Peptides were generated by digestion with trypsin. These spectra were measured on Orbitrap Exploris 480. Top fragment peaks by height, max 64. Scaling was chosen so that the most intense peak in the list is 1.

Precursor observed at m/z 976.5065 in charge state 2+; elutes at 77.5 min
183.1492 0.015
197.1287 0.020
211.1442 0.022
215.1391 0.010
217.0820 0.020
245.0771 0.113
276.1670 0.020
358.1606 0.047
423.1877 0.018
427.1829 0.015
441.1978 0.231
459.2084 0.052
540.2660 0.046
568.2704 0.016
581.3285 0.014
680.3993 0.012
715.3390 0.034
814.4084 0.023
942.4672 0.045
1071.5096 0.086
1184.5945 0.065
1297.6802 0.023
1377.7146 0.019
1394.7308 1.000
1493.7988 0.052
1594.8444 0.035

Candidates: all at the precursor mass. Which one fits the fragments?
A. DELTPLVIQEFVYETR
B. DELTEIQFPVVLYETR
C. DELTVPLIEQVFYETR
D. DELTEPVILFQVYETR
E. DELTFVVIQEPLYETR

C, which is DELTVPLIEQVFYETR. b and y ions that find a matching peak: 10 for A, 7 for B, 14 for C, 8 for D and 7 for E.

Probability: 0.99
Fragment ions: 183.1492 -> int(PL-CO) | 197.1287 -> int(VP) | 211.1442 -> int(PL) | 215.1391 -> int(LT) | 217.0820 -> a2 | 245.0771 -> b2 | 276.1670 -> y2 | 358.1606 -> b3 | 441.1978 -> b4-H2O | 459.2084 -> b4 | 540.2660 -> b5-H2O | 568.2704 -> y4 | 581.3285 -> int(PLIEQ) | 680.3993 -> int(PLIEQV) | 715.3390 -> y5 | 814.4084 -> y6 | 942.4672 -> y7 | 1071.5096 -> y8 | 1184.5945 -> y9 | 1297.6802 -> y10 | 1377.7146 -> y11-NH3 | 1394.7308 -> y11 | 1493.7988 -> y12 | 1594.8444 -> y13